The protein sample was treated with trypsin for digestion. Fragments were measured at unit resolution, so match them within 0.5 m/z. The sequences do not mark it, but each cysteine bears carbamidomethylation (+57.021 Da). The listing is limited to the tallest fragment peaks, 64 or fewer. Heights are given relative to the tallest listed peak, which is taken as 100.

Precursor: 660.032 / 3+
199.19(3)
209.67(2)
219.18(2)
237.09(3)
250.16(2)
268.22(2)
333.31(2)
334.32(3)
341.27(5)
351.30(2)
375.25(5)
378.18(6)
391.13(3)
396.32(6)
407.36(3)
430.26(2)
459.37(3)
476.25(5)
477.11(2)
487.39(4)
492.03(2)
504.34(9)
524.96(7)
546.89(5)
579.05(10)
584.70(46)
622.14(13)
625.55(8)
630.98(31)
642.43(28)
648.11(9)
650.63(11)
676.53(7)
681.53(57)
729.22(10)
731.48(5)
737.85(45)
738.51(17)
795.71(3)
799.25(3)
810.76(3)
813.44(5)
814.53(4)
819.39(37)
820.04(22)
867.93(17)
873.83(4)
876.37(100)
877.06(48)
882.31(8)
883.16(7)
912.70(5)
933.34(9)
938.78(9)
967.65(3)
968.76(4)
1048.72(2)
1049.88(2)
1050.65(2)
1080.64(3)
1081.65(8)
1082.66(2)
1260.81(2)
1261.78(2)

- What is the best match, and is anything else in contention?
  LLNYITPDK[Label:13C(6)15N(2)]VHVMYAGK[Label:13C(6)15N(2)] - 0.99

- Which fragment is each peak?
  676.53 (y6); 813.44 (y7 +H); 407.36 (y7^2); 1260.81 (y11); 630.98 (y11^2); 681.53 (y12^2 +T); 737.85 (y13^2 +I); 819.39 (y14^2 +Y); 876.37 (y15^2 +N); 584.70 (y15^3); 933.34 (y16^2 +L); 341.27 (b3 +LLN); 504.34 (b4 +Y); 199.19 (a2); 476.25 (a4); 729.22 (y13-H2O^2 or y13-NH3^2); 867.93 (y15-NH3^2 or y15-H2O^2)

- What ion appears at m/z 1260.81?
  You are looking at y11 at m/z 1260.81, which corresponds to the last 11 residues (PDKVHVMYAGK), charge 1+.

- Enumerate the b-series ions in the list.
  b3 and b4.

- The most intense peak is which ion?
  The signal at m/z 876.37 is annotated y15^2: the last 15 residues (NYITPDKVHVMYAGK), charge 2+.